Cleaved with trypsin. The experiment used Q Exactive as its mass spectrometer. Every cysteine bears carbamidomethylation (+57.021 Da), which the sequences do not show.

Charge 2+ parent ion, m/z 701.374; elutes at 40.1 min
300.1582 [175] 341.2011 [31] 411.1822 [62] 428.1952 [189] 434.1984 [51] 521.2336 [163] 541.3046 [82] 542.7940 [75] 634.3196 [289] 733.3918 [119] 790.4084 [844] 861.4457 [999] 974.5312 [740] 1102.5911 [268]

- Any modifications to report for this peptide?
  The answer is no.

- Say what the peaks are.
  434.1984 = y4; 521.2336 = y5 +S; 634.3196 = y6 +L; 733.3918 = y7 +V; 790.4084 = y8 +G; 861.4457 = y9 +A; 974.5312 = y10 +L; 1102.5911 = y11 +Q; 300.1582 = b3 +DAL; 541.3046 = b5 +QL; 542.7940 = y11-H2O(2+)

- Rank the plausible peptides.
  DALQLAGVLSSDGR
Est. probability: 99%
Lower-ranked matches: n/a

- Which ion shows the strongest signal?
  m/z 861.4457 is identified as y9, representing the last 9 residues (AGVLSSDGR), charge 1+.